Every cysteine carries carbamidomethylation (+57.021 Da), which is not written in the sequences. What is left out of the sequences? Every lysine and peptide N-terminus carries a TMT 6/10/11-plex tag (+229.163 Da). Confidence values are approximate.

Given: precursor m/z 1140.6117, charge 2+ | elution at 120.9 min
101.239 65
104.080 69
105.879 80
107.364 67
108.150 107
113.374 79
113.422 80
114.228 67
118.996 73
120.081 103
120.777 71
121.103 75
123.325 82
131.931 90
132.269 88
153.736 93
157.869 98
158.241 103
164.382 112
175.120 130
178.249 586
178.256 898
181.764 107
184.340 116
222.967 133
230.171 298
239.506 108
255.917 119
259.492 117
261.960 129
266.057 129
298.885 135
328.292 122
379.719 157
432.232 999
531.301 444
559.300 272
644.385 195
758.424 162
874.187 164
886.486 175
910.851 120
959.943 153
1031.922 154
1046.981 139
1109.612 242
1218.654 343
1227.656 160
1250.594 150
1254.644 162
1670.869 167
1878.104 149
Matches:
#1 SDVINQINNVLAFPGM[Oxidation]FR, probability 0.90
Calculated monoisotopic mass: 2279.1935 Da
Error: +6.7 ppm
Explained intensity: 32%
Backbone bonds with an ion: 7 of 17
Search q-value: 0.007
Taxon: Desulfitobacterium hafniense
Observed mass: 2279.209 Da
Order not shown by the fragments: S1-D2, I7-N9, V10-F17
Fragment assignments:
120.081  imm. F
175.120  y1
230.171  intact tag
432.232  b2
531.301  b3
559.300  y5-CH4SO
644.385  b4
758.424  b5
886.486  b6
1227.656  b9

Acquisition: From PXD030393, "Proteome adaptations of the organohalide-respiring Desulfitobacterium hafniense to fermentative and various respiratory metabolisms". Sample from Desulfitobacterium hafniense DCB-2. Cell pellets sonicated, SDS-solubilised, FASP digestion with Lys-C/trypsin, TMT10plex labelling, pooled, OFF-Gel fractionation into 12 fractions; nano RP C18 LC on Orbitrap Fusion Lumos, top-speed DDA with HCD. The peptides result from digestion with trypsin. Mass spectrometer Orbitrap Fusion Lumos, fragmentation HCD.